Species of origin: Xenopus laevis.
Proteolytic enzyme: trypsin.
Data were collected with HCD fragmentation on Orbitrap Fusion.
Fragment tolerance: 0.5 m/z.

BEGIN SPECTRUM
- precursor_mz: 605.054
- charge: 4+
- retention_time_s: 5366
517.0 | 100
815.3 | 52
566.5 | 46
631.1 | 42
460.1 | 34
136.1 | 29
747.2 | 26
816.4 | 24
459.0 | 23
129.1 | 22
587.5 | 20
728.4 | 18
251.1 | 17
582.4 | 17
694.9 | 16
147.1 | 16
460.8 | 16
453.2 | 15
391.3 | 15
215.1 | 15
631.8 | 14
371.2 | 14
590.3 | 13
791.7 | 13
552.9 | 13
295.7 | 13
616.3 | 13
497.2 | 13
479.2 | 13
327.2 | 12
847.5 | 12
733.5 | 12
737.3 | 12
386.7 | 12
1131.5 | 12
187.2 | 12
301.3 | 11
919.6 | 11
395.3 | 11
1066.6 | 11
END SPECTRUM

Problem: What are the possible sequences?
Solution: HLSDHLSELVEQTLSDLEHSK
Assignment confidence: 99%

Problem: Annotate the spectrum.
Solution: 517.0 -> b9^2, 815.3 -> y7, 566.5 -> b10^2, 631.1 -> b11^2, 460.1 -> b8^2, 816.4 -> y7 isotope, 129.1 -> y1-18, 728.4 -> y6, 251.1 -> b2, 694.9 -> b12^2, 147.1 -> y1, 453.2 -> b4, 371.2 -> y3, 590.3 -> b5, 295.7 -> b5^2, 386.7 -> y10^3 or b7-18^2, 1131.5 -> b10

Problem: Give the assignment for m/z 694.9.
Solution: At m/z 694.9: b12^2, corresponding to the first 12 residues (HLSDHLSELVEQ), charge 2+.